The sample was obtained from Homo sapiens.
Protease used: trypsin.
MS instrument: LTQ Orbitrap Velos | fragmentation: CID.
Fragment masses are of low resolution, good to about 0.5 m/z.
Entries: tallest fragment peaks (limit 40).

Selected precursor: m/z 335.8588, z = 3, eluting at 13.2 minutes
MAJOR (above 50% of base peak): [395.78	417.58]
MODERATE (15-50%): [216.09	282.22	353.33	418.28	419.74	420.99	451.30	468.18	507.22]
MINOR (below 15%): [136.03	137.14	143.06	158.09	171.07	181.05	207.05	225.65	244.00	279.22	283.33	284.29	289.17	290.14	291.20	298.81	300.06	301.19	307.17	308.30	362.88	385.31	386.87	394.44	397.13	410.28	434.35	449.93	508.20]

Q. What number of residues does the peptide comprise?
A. Residues: 9.

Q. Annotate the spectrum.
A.
ion	m/z
y(2)	282.22
y(3)	353.33
y(4)^2+	225.65
y(5)	507.22
y(7)^2+	395.78
y(8)^3+	307.17
b(2)	216.09
y(5) M+1	508.20

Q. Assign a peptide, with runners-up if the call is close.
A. SQFK(+8.01)GPAPR(+10.01) [99%]

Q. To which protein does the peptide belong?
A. Actin-related protein 2/3 complex subunit 3 (ARPC3, O15145), residues 26 to 34.